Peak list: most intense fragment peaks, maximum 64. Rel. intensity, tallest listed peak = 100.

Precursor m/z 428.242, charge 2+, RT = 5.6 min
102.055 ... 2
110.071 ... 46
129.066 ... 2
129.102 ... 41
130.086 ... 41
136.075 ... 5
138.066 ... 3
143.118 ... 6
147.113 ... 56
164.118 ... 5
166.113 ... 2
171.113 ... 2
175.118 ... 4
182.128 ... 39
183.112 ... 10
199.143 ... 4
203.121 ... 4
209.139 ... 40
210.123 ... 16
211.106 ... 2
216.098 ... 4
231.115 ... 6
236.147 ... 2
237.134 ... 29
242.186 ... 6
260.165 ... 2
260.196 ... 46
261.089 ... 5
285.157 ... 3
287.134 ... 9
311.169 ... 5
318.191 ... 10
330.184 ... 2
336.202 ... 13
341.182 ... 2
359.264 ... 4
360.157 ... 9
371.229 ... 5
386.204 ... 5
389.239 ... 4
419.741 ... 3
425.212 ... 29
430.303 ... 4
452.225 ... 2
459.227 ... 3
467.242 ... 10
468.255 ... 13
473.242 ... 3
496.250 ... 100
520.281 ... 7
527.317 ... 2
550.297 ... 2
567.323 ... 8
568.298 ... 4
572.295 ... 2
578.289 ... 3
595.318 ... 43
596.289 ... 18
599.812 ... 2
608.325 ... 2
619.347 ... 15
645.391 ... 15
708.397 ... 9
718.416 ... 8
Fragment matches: 147.113 [y1], 260.196 [y2], 389.239 [y3], 520.281 [y4], 619.347 [y5], 718.416 [y6], 237.134 [b2], 336.202 [b3], 467.242 [b4], 596.289 [b5], 129.102 [y1-18], 130.086 [y1-17], 242.186 [y2-18], 371.229 [y3-18], 318.191 [b3-18], 209.139 [a2], 199.143 [int. VV], 203.121 [int. VM-28], 231.115 [int. VM], 261.089 [int. ME], 330.184 [int. VVM], 360.157 [int. VME], 459.227 [int. VVME], 473.242 [int. VMEL], 102.055 [Imm-E], 110.071 [Imm-H]
Best candidate: HVVMELK, probability 99%
Modified residues: none
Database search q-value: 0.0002

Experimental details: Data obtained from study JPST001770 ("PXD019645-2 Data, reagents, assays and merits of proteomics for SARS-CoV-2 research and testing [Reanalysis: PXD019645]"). The peptides result from digestion with trypsin. Tandem mass spectra were obtained on Orbitrap Fusion Lumos.